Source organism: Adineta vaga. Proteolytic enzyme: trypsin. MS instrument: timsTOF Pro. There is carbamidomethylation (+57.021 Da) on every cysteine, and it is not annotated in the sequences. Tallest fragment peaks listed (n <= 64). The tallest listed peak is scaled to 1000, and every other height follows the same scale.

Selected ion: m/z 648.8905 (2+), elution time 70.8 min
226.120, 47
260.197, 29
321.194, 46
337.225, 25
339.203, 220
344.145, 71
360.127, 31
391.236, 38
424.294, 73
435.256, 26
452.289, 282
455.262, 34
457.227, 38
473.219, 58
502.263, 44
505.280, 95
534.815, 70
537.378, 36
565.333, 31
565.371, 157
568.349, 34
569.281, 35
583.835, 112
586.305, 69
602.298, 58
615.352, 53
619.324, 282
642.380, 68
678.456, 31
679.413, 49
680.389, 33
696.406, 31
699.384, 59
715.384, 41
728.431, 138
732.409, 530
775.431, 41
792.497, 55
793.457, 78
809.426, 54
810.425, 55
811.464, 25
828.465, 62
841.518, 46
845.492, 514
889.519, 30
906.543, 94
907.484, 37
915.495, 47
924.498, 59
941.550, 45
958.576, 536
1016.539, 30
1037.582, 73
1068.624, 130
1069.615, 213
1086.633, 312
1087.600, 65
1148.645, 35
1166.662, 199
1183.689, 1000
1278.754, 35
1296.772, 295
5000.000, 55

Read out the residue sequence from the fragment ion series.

The precursor at m/z 648.8905 with charge 2+ has a neutral mass of 1295.766 Da.

Stepping through the y ions from the C-terminus, beginning from water plus a proton (19.018):
y2 260.197: +241.179 = a gap consistent with K + L/I
y3 391.236: +131.039 = M
y4 505.280: +114.044 = N
y5 619.324: +114.044 = N
y6 732.409: +113.085 = L/I
y7 845.492: +113.083 = L/I
y8 958.576: +113.084 = L/I
y9 1086.633: +128.057 = Q
y10 1183.689: +97.056 = P
From the final y ion to the whole peptide (MH+): 113.08 = L/I

With a proton (1.007) as the starting point, the b ladder from the N-terminus reads:
b? 339.203: +338.196 = a gap that this step does not resolve
b? 452.289: +113.086 = L/I
b? 565.371: +113.082 = L/I
b? 678.456: +113.085 = L/I
b? 792.497: +114.041 = N
b? 906.543: +114.046 = N
b? 1037.582: +131.039 = M
Last b -> MH+ - H2O (whole peptide): 241.18 = a gap consistent with K + L/I

The steps fix LPQLLLNNM[241.179], where a mass stands for residues that they leave open. L stands for leucine or isoleucine, which have the same mass.

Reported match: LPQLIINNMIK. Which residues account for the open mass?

241.179 = IK (calculated 241.179)
Total: 1295.764 Da calculated, 1295.766 Da from the precursor.

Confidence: 0.99
Assigned peaks: 226.120 PQ internal; 260.197 y2; 321.194 b3-H2O; 339.203 b3; 391.236 y3; 424.294 a4; 435.256 b4-NH3; 452.289 b4; 455.262 IINN internal; 473.219 INNM internal; 505.280 y4; 537.378 a5; 565.371 b5; 583.835 y10-NH3++; 602.298 y5-NH3; 619.324 y5; 678.456 b6; 679.413 PQLIIN internal; 715.384 y6-NH3; 732.409 y6; 792.497 b7; 828.465 y7-NH3; 845.492 y7; 889.519 b8-NH3; 906.543 b8; 941.550 y8-NH3; 958.576 y8; 1037.582 b9; 1069.615 y9-NH3; 1086.633 y9; 1166.662 y10-NH3; 1183.689 y10; 1296.772 p